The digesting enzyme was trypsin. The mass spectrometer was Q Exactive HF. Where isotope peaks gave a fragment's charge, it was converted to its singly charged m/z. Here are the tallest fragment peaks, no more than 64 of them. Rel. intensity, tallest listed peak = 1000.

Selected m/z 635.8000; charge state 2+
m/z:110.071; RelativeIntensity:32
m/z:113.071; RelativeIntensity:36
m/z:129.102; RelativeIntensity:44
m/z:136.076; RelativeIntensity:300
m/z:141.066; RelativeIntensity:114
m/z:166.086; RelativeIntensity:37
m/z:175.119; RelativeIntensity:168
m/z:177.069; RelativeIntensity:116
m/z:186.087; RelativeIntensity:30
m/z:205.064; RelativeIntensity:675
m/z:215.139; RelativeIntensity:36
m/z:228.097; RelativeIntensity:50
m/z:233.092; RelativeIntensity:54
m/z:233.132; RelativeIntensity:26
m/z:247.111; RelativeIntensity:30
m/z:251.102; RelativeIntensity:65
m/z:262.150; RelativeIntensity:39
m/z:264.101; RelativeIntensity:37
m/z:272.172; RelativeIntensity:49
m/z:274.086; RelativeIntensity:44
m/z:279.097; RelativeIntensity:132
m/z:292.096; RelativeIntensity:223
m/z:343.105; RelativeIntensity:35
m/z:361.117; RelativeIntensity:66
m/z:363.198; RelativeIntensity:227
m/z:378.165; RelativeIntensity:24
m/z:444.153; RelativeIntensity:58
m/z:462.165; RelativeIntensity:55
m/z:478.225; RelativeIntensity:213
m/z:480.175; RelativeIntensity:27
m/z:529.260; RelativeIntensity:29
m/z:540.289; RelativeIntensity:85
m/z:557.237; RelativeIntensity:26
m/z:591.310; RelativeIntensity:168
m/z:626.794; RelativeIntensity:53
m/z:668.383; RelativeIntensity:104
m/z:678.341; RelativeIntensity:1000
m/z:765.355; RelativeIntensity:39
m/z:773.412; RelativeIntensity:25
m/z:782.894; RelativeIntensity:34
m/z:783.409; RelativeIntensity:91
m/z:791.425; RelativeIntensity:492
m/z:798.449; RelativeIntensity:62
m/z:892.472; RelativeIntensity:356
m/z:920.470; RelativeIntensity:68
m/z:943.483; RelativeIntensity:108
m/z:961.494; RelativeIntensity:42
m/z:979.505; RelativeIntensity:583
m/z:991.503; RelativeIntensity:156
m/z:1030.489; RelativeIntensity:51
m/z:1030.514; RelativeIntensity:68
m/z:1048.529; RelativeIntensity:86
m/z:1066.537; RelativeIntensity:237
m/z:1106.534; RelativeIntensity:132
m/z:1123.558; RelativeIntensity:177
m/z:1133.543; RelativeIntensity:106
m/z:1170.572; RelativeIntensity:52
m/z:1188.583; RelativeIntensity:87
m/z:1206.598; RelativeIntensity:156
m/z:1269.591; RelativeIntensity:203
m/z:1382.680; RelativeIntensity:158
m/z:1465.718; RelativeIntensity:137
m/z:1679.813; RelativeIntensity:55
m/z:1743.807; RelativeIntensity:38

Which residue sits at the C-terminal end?
R, that is, arginine.

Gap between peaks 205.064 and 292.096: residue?
They sit 87.032 apart, and that matches serine (S) (residue mass 87.032).

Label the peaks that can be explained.
y1 175.119, y2 262.150, y3 363.198, y4 478.225, y5 591.310, y6 678.341, y7 791.425, y8 892.472, y9 979.505, y10 1066.537, y11 1123.558, b2 205.064, b3 292.096, b5 480.175, y7-H2O 773.412, y9-H2O 961.494, y10-H2O 1048.529, y11-NH3 1106.534, b2-CH4SO 141.066, b3-CH4SO 228.097, b3-H2O 274.086, b4-H2O 361.117, b5-H2O 462.165, b6-CH4SO 529.260, a2 177.069, a3 264.101, parent-H2O++ 626.794, internal-TI 215.139

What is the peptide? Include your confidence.
M(ox)GSSTISIDTSR
Confidence: 99%

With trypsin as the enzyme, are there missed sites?
None were missed.

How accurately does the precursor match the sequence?
Theoretical m/z 635.8008; mass error -1.3 ppm.

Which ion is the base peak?
m/z 678.341, ion y6, the last 6 residues (SIDTSR), charge 1+.

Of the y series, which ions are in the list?
y1, y2, y3, y4, y5, y6, y7, y8, y9, y10 and y11.